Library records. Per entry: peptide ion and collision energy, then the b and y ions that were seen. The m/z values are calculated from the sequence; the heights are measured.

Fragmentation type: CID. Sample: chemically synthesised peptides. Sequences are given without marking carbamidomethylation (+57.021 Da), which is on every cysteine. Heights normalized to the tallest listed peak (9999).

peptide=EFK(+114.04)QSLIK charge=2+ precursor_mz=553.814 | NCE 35
[
(260.197 : 4299) = y2
(277.118 : 600) = b2
(373.281 : 1500) = y3
(415.758 : 6601) = y6(2+)
(424.219 : 100) = b6(2+)
(460.313 : 7402) = y4
(480.761 : 200) = b7(2+)
(489.293 : 2700) = y7(2+)
(519.256 : 2600) = b3
(588.372 : 9999) = y5
(647.315 : 400) = b4
(734.347 : 200) = b5
(830.509 : 4199) = y6
(847.431 : 900) = b6
(960.515 : 2400) = b7
]

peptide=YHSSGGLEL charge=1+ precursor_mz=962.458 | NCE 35
[
(301.130 : 600) = b2
(374.229 : 100) = y3
(388.162 : 600) = b3
(475.194 : 400) = b4
(488.271 : 300) = y5
(532.215 : 300) = b5
(575.304 : 500) = y6
(589.237 : 900) = b6
(662.336 : 2400) = y7
(702.321 : 5698) = b7
(799.394 : 1200) = y8
(831.363 : 9999) = b8
]

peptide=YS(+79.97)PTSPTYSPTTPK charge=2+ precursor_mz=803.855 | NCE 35
[
(244.166 : 500) = y2
(331.069 : 500) = b2
(345.213 : 700) = y3
(397.208 : 100) = y7(2+)
(428.122 : 300) = b3
(447.732 : 100) = y8(2+)
(496.258 : 200) = y9(2+)
(529.169 : 300) = b4
(543.314 : 2199) = y5
(590.298 : 100) = y11(2+)
(616.201 : 300) = b5
(630.346 : 4099) = y6
(638.825 : 4199) = y12(2+)
(713.254 : 200) = b6
(722.324 : 300) = y13(2+)
(793.409 : 400) = y7
(814.302 : 100) = b7
(894.457 : 300) = y8
(977.365 : 100) = b8
(991.509 : 9999) = y9
(1064.397 : 100) = b9
(1078.542 : 1800) = y10
(1179.589 : 500) = y11
(1276.642 : 1200) = y12
(1363.545 : 200) = b12
]

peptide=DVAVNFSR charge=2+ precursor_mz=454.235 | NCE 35
[
(175.119 : 400) = y1
(215.103 : 3601) = b2
(262.151 : 1600) = y2
(286.140 : 2300) = b3
(347.188 : 1100) = y6(2+)
(385.208 : 3100) = b4
(396.722 : 100) = y7(2+)
(409.219 : 1000) = y3
(499.251 : 500) = b5
(523.262 : 4599) = y4
(622.331 : 2800) = y5
(646.320 : 2600) = b6
(693.368 : 9999) = y6
(733.352 : 200) = b7
]

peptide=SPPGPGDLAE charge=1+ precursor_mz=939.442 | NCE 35
[
(601.283 : 1200) = y6
(608.267 : 800) = b7
(658.304 : 400) = y7
(721.352 : 1500) = b8
(755.357 : 9999) = y8
(792.389 : 2600) = b9
(852.410 : 900) = y9
]

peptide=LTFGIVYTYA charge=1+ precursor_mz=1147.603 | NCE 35
[
(532.313 : 417) = b5
(616.298 : 417) = y5
(631.381 : 1459) = b6
(794.445 : 2917) = b7
(895.492 : 3957) = b8
(933.472 : 833) = y8
(1058.556 : 9999) = b9
]

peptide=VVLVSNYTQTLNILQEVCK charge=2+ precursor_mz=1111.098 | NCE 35
[
(312.228 : 100) = b3
(406.212 : 1000) = y3
(411.297 : 600) = b4
(498.329 : 400) = b5
(535.254 : 2199) = y4
(609.332 : 100) = y10(2+)
(612.372 : 400) = b6
(663.313 : 2800) = y5
(775.435 : 1500) = b7
(776.397 : 8100) = y6
(805.416 : 200) = y13(2+)
(862.438 : 200) = y14(2+)
(876.483 : 1000) = b8
(889.481 : 2700) = y7
(905.954 : 900) = y15(2+)
(955.488 : 1300) = y16(2+)
(1003.524 : 9999) = y8
(1004.541 : 4499) = b9
(1012.030 : 3501) = y17(2+)
(1061.564 : 200) = y18(2+)
(1116.608 : 600) = y9
(1217.656 : 5497) = y10
(1218.673 : 3899) = b11
(1332.716 : 900) = b12
(1345.714 : 3899) = y11
(1445.800 : 3701) = b13
(1446.762 : 7900) = y12
(1558.884 : 1899) = b14
(1609.825 : 2600) = y13
(1686.943 : 1100) = b15
(1723.868 : 1400) = y14
(1810.900 : 2199) = y15
(1815.985 : 800) = b16
(1909.969 : 400) = y16
(1915.053 : 1000) = b17
]